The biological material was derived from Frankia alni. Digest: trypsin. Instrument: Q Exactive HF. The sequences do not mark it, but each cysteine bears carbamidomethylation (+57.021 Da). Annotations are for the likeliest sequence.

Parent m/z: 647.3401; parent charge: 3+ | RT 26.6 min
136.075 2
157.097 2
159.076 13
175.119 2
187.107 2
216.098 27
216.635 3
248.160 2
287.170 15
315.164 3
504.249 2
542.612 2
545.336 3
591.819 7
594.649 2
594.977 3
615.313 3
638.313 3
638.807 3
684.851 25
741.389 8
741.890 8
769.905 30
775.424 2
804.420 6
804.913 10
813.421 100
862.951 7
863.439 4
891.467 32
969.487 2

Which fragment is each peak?
813.421	y16 2+
891.467	y18 2+
769.905	y15 2+
216.098	b3
684.851	y13 2+
287.170	a4
159.076	b2
804.913	y16-NH3 2+
741.890	y14 2+ 13C
741.389	y14 2+
591.819	y11 2+
862.951	y17 2+
804.420	y16-H2O 2+
315.164	b4
545.336	y5
187.107	internal-VS
594.649	y18 3+
775.424	y7
157.097	internal-GV
175.119	y1

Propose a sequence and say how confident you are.
* SAGVSGLGEGRGHTESIIGR (0.90)